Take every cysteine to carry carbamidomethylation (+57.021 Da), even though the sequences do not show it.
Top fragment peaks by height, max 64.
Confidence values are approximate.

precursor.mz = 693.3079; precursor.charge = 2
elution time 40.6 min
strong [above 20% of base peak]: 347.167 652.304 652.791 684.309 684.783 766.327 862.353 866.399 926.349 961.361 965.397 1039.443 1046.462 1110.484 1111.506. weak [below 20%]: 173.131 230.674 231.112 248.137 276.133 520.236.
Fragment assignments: 766.327 is y(6), 926.349 is y(7) +C, 1039.443 is y(8) +I, 520.236 is y(8)²⁺, 1110.484 is y(9) +A, 276.133 is b(2) +QF, 347.167 is b(3) +A, 862.353 is y(7)-CH4SO, 961.361 is b(8)-H2O, 248.137 is a(2), 684.309 is p-H2O²⁺, 684.783 is p-NH3²⁺
First choice: QFAICDDELM[+15.9949]K
Reliability: highly likely, 90%
Next best: none in contention
Mods: oxidation on M10
Monoisotopic mass: 1384.6003 Da
Matched intensity: 68%
Bond coverage: 4 of 10
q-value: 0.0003
Observed mass: 1384.601 Da
Residues the ladder does not order: Q1-F2, D6-K11

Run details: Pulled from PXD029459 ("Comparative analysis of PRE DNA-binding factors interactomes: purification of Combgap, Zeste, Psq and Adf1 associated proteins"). Sample from Drosophila melanogaster. Digestion of the proteins employed trypsin. For these measurements the instrument was Orbitrap Fusion Lumos.